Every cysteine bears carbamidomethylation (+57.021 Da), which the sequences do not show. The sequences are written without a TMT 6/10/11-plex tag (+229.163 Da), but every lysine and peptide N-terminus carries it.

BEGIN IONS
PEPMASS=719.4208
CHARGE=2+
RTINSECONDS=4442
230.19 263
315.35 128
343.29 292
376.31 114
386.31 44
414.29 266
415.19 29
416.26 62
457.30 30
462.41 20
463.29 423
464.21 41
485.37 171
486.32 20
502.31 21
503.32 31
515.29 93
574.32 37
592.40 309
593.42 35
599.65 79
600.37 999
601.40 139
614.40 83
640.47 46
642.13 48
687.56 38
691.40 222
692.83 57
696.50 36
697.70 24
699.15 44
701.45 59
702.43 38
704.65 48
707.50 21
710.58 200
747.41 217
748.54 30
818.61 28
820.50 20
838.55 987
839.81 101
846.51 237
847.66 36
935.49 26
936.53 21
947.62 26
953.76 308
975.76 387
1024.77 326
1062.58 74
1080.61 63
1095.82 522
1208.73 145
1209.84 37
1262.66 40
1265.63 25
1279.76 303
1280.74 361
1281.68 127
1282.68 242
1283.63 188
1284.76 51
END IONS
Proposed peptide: LAADFVESK
Confidence: 99%
Alternatives: none in contention
PTMs: only the fixed ones
Formula: C60[13C]8H110N12[15N]2O19
Precursor mass error: -0.7 ppm
Matched intensity: 71%
Protein: Albumin (ALB, P02768)
Protein positions: 329-337
Organism: Homo sapiens
Observed mass: 1436.827 Da
Cleavage: one end was not made by the enzyme
Stretches of unproven order: none
Peak annotations: [(600.37, "b4+"), (838.55, "y5+"), (1095.82, "y8+"), (463.29, "y2+"), (975.76, "b7+"), (1024.77, "y7+"), (592.40, "y3+"), (953.76, "y6+"), (343.29, "b1+"), (414.29, "b2+"), (846.51, "b6+"), (691.40, "y4+"), (747.41, "b5+"), (710.58, "parent-H2O++"), (485.37, "b3+"), (601.40, "b4+ M+1"), (315.35, "a1+"), (376.31, "y1+"), (1062.58, "b8+"), (386.31, "a2+"), (464.21, "y2+ M+1"), (574.32, "y3-H2O+"), (847.66, "b6+ M+1"), (593.42, "y3+ M+1"), (457.30, "a3+"), (748.54, "b5+ M+1"), (415.19, "b2+ M+1"), (818.61, "a6+"), (947.62, "a7+"), (935.49, "y6-H2O+"), (486.32, "b3+ M+1"), (820.50, "y5-H2O+")]

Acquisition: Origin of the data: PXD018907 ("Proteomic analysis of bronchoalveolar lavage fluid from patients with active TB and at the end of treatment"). Organism(s): Homo sapiens. Sample conditions: material: bronchoalveolar lavage fluid supernatant; mixed groups: active TB pretreatment and end of treatment in one TMT set; extract: albumin and IgG depleted, C18 StageTip fractionated peptides; fraction: fraction 5. Protein digestion was performed with trypsin. The instrument was Orbitrap Fusion Lumos, and the fragmentation method was CID. MS2 resolution: low (0.5 m/z tolerance).